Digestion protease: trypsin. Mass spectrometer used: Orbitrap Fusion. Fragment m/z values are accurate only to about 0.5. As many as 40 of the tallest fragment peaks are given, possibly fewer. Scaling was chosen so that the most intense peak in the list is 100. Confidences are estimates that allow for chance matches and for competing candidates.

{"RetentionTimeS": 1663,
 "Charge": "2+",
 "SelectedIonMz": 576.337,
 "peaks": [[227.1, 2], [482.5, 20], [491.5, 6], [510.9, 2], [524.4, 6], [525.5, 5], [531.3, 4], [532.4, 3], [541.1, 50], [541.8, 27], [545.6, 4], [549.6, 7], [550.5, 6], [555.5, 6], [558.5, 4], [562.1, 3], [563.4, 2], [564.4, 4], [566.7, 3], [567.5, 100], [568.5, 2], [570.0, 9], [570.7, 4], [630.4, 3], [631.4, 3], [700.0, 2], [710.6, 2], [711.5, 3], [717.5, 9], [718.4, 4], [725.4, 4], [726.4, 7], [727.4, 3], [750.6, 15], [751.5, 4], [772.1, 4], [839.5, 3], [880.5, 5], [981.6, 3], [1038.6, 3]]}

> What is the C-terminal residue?
Lysine (K).

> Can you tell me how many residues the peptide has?
A total of 11 residues.

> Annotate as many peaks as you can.
  567.5 p-H2O^2
  482.5 y9-H2O^2
  717.5 y7
  491.5 y9^2
  880.5 y8
  531.3 y5
  718.4 y7 13C
  1038.6 y10
  630.4 y6
  981.6 y9

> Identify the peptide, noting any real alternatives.
IGTYSVSILAK, probability 99%

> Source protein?
Methylthioribose-1-phosphate isomerase (mtnA, A0ABT5UPQ8), residues 247 to 257.

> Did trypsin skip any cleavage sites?
Zero.

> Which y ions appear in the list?
y5, y6, y7, y8, y9 and y10.

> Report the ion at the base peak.
Ion p-H2O^2 is the peak at m/z 567.5: the whole peptide after loss of water.